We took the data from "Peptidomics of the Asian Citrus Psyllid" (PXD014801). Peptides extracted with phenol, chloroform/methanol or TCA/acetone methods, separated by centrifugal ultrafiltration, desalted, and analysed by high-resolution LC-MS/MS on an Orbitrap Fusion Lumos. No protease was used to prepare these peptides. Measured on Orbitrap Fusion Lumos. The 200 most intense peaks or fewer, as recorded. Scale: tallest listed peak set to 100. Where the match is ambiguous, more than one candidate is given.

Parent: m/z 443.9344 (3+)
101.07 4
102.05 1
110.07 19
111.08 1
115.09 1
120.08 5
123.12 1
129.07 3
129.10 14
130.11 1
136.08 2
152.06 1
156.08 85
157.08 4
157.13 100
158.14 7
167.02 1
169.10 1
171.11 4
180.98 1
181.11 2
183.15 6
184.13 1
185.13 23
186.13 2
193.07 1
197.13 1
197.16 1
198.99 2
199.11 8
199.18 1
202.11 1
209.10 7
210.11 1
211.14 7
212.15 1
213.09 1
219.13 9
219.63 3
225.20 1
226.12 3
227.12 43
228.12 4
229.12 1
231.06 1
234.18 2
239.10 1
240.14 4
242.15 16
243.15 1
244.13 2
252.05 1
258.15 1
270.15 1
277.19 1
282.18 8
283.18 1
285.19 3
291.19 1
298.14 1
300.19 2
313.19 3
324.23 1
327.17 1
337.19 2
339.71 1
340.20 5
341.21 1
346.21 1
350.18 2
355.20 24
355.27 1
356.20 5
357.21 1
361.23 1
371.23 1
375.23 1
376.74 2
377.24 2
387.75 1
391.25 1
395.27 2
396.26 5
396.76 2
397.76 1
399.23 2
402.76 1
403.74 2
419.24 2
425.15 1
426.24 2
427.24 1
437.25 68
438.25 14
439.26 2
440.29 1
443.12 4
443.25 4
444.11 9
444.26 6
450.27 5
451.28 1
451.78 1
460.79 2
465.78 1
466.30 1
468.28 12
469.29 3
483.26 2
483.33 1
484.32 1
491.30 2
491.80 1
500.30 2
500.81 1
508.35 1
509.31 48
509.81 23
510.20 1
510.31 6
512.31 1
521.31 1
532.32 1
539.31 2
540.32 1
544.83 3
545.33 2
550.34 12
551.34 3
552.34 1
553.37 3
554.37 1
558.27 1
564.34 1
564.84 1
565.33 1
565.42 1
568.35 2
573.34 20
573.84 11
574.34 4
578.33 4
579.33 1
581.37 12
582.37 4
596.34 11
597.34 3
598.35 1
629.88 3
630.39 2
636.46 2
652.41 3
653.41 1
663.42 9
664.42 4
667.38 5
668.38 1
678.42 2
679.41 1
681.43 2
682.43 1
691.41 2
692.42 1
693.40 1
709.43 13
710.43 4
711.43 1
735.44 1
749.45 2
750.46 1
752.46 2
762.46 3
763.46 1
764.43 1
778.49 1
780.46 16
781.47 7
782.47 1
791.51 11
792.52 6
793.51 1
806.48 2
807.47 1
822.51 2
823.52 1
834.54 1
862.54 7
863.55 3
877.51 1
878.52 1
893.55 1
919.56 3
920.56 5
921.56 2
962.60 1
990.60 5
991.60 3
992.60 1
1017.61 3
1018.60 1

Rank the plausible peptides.
ALGAPEKLIPIAH (very strong)

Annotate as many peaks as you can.
156.08 y1, 227.12 y2, 340.20 y3, 437.25 y4, 219.13 y4++, 550.34 y5, 663.42 y6, 791.51 y7, 396.26 y7++, 920.56 y8, 460.79 y8++, 1017.61 y9, 509.31 y9++, 544.83 y10++, 573.34 y11++, 629.88 y12++, 185.13 b2, 242.15 b3, 313.19 b4, 667.38 b7, 780.46 b8, 893.55 b9, 990.60 b10, 209.10 y2-H2O, 419.24 y4-H2O, 387.75 y7-NH3++, 451.78 y8-H2O++, 500.30 y9-H2O++, 564.34 y11-H2O++, 762.46 b8-H2O, 157.13 a2, 285.19 a4, 752.46 a8, 101.07 int. GA-CO, 129.07 int. GA, 169.10 int. AP, 171.11 int. LG, 183.15 int. IP-CO, 211.14 int. IP, 226.12 int. GAP, 240.14 int. EK-H2O, 258.15 int. EK, 282.18 int. PIA, 298.14 int. APE, 324.23 int. LIP, 337.19 int. PEK-H2O, 355.20 int. PEK, 355.27 int. KLI, 371.23 int. EKL, 395.27 int. IPIA, 468.28 int. PEKL, 581.37 int. PEKLI, 678.42 int. PEKLIP, 102.05 Imm-E, 110.07 Imm-H, 111.08 Imm-H isotope, 157.08 y1 isotope, 158.14 a2 isotope, 186.13 b2 isotope, 210.11 y2-H2O isotope, 212.15 int. IP isotope, 219.63 y4++ isotope, 228.12 y2 isotope, 243.15 b3 isotope, 283.18 int. PIA isotope, 356.20 int. PEK isotope, 357.21 int. PEK 2nd isotope, 396.76 y7++ isotope, 438.25 y4 isotope, 439.26 y4 2nd isotope, 469.29 int. PEKL isotope, 500.81 y9-H2O++ isotope, 509.81 y9++ isotope, 510.31 y9++ 2nd isotope, 545.33 y10++ isotope, 551.34 y5 isotope, 552.34 y5 2nd isotope, 564.84 y11-H2O++ isotope, 573.84 y11++ isotope, 574.34 y11++ 2nd isotope, 582.37 int. PEKLI isotope, 630.39 y12++ isotope, 664.42 y6 isotope, 668.38 b7 isotope, 763.46 b8-H2O isotope, 781.47 b8 isotope, 782.47 b8 2nd isotope, 792.52 y7 isotope, 921.56 y8 isotope, 991.60 b10 isotope, 992.60 b10 2nd isotope

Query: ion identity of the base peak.
You are looking at a2 at m/z 157.13, which corresponds to the first 2 residues (AL), charge 1+, minus CO.

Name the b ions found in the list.
b2, b3, b4, b7, b8, b9 and b10.

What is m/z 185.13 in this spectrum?
The ion b2 gives the peak at m/z 185.13; it corresponds to the first 2 residues (AL), charge 1+.

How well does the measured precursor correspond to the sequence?
That is an error of -0.2 ppm, since the calculated m/z is 443.9345.